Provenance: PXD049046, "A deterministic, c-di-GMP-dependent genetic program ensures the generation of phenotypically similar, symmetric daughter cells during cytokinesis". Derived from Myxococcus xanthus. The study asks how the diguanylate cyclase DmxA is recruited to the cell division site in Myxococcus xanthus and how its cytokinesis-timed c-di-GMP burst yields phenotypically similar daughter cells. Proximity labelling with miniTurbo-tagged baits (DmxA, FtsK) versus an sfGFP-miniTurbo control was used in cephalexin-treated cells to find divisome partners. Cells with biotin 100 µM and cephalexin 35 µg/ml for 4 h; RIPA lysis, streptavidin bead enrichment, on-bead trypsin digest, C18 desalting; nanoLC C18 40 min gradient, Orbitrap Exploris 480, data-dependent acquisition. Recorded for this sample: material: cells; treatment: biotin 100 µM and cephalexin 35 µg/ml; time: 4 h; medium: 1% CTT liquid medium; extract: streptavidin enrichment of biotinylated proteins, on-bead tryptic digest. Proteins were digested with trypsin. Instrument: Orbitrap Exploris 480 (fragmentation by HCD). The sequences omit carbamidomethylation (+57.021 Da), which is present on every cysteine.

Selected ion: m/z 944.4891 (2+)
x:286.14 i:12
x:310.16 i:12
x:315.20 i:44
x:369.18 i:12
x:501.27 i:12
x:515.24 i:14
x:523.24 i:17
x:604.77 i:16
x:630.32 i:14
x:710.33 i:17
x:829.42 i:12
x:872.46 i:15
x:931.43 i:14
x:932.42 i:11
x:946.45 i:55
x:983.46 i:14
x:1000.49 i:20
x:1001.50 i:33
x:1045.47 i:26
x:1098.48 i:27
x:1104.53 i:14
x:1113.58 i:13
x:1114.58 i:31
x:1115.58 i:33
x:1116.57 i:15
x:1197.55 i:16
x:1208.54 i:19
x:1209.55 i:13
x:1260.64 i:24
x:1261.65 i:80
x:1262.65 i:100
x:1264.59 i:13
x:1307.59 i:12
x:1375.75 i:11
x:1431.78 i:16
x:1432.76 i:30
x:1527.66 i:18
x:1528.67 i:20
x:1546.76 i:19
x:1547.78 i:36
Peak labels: y3 = 315.20, y5 = 501.27, y6 = 630.32, y9 = 1000.49, y10 = 1113.58, y11 = 1260.64, b5 = 515.24, y9-NH3 = 983.46
Candidate sequences:
1) ITQDGIFLEQLEADPAK 0.90
Modified residues: none
Formula: C84H134N20O29
Theoretical neutral mass: 1886.9626 Da
Precursor mass error: +0.6 ppm
Explained intensity: 17%
Cleavages seen: 7 of 16
Source protein: Fumarate hydratase class I (BHS09_15295, A0AAE6FZK5)
Location: 350-366
Precursor neutral mass: 1886.964 Da
Residues whose order the peaks leave open: I1-G5, E9-L11, A13-D14, P15-K17
Looks chimeric with: LYGHSSASGANYVSNEVDCLTDFEAK [z=3] - y6 = 710.33, b10 = 931.43, b11 = 1045.47, y9 = 1098.48, b12 = 1208.54, b13 = 1307.59, y13 = 1527.66